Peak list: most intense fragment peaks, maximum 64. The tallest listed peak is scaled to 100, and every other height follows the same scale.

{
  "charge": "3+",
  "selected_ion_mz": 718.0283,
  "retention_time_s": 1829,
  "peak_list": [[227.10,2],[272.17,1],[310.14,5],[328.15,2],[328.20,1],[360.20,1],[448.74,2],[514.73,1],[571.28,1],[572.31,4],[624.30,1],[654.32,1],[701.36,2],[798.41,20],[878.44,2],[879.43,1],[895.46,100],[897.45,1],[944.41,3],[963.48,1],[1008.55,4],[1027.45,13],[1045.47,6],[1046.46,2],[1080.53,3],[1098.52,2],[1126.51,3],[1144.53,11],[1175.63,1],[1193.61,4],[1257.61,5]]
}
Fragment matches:
272.17	y2
572.31	y5
701.36	y6
798.41	y7
895.46	y8
1008.55	y9
328.20	b3
571.28	b5
944.41	b8
1045.47	b9
1144.53	b10
1257.61	b11
878.44	y8-NH3
654.32	b6-CH4SO
1027.45	b9-H2O
1080.53	b10-CH4SO
1126.51	b10-H2O
1193.61	b11-CH4SO
227.10	internal PE
310.14	internal PET-H2O
328.15	internal PET
624.30	internal PPETAQ
Best hit: KAQQDM(+15.99)PETVIPPETAQPR
Certainty: 99%
Other candidates: none
Precursor error: +0.0 ppm
Backbone bonds with an ion: 10 of 18
From protein: Protein kinase domain-containing protein (SMACR_07848, A0A8S8ZTK9)
Location: 541-559
Organism: Sordaria macrospora
Neutral mass: 2151.063 Da
Residues whose order the peaks leave open: K1-Q3, Q4-D5, M6-E8, T15-Q17, P18-R19

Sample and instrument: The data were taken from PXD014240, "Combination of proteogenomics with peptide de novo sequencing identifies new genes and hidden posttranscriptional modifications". Species: Sordaria macrospora. Experimental condition: strain: R19027 (wild type); genotype: wild type; genome: PRJNA391581; material: mycelium; time: 7 days; medium: BMM liquid medium; method: trypsin digestion, pH 8. Proteolysis: trypsin.